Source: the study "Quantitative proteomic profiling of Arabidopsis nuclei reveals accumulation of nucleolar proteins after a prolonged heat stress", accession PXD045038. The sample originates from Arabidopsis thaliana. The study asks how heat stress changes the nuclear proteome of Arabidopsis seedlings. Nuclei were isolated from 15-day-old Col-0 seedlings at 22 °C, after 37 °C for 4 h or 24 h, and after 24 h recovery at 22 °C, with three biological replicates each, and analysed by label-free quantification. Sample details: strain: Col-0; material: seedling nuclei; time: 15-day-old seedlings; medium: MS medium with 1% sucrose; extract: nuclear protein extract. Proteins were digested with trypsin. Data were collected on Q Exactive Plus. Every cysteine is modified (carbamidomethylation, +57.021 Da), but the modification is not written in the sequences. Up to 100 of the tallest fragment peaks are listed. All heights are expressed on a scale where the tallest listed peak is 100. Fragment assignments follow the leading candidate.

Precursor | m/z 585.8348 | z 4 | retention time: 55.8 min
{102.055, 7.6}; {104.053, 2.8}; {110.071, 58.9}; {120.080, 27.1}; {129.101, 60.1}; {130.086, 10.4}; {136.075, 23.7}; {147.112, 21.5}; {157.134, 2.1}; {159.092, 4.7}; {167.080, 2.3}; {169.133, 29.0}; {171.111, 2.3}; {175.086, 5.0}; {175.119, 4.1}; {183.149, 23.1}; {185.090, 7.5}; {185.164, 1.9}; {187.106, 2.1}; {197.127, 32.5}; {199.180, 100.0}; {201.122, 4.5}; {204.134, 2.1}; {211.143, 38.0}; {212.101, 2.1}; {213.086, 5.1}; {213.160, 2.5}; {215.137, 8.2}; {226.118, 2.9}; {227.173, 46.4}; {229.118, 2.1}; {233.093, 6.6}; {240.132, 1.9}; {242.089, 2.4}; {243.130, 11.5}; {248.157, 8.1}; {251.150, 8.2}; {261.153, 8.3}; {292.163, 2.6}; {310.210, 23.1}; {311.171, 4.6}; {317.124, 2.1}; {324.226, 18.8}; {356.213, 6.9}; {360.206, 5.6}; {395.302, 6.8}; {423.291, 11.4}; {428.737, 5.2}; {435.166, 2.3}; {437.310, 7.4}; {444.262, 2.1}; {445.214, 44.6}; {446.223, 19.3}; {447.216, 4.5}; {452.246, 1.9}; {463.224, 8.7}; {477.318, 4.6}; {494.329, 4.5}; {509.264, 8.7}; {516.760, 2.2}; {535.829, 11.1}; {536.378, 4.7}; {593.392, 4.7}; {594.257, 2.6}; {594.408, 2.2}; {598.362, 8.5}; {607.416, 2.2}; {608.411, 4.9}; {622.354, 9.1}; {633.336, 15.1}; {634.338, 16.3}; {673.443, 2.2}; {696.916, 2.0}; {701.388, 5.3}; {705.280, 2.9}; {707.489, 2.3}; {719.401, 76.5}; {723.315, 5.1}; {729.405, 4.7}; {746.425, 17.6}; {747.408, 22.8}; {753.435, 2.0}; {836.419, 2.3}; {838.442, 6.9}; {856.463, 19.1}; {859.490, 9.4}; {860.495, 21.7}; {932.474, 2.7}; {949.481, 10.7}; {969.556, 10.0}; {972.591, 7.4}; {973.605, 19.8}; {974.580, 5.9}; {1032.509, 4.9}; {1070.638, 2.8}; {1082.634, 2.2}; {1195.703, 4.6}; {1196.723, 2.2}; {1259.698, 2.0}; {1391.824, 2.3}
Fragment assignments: y1 147.112, y2 248.157, y4 452.246, y5 509.264, y6 622.354, y7 719.401, y7 2+ 360.206, y8 856.463, y8 2+ 428.737, y9 969.556, y10 1082.634, y11 1195.703, y11 2+ 598.362, y13 1391.824, y14 2+ 753.435, b2 227.173, b3 356.213, b8 949.481, y1-H2O 129.101, y1-NH3 130.086, y7-H2O 701.388, y8-H2O 838.442, a2 199.180, internal-PV-CO 169.133, internal-LG 171.111, internal-PL-CO 183.149, internal-VL-CO 185.164, internal-PV 197.127, internal-PL 211.143, internal-NP 212.101, internal-VL 213.160, internal-LE-CO 215.137, internal-LE 243.130, internal-LH 251.150, internal-YK 292.163, internal-PVL 310.210, internal-NPV 311.171, internal-PVLL 423.291, internal-GYKN 463.224, internal-LLLH 477.318, internal-PVLLL 536.378, imm E 102.055, imm M 104.053, imm H 110.071, imm F 120.080, imm Y 136.075
Ranking: {"LLEMGYKNPVLLLHPLGGFTK": "very high, 99%"}
Chemical formula: C111H178N26O27S; Calculated monoisotopic mass: 2339.3075 Da; Mass error: +1.1 ppm; Precursor neutral mass: 2339.310 Da; Residues the ladder does not order: M4-K7, P9-V10, G18-F19